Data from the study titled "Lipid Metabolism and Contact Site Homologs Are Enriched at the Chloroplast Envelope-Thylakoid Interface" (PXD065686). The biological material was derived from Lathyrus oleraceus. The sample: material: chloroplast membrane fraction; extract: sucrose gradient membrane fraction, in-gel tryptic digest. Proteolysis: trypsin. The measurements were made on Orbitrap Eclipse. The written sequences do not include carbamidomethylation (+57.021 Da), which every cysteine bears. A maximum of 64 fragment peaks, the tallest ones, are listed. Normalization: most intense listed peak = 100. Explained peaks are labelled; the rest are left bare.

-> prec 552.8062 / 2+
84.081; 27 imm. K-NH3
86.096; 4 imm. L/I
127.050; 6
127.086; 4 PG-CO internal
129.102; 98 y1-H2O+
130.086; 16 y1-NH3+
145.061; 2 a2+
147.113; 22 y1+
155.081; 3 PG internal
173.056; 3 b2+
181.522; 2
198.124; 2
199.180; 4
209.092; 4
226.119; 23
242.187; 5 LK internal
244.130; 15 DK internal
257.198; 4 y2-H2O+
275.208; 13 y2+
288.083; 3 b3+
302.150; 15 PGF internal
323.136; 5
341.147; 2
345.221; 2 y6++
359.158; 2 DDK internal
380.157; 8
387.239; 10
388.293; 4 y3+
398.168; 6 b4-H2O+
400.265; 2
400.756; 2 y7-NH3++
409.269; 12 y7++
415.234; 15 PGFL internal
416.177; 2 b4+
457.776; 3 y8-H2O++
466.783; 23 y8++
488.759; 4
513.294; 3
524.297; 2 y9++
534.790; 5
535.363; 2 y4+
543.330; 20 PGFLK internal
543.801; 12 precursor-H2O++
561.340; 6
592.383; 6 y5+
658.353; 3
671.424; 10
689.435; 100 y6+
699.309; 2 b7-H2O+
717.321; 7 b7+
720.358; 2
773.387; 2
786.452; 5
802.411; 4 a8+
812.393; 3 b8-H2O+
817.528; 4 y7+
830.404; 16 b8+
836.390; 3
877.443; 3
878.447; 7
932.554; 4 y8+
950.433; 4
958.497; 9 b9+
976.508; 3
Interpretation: GDDKPGFLKK - 0.99
Elemental formula: C50H81N13O15
Precursor mass error: +0.3 ppm
Intensity explained: 80%
Protein match: Rhodanese-like domain-containing protein 4 (KIW84_045442, A0A9D5ARR1)
Residues: 188-197
Organism: Pisum sativum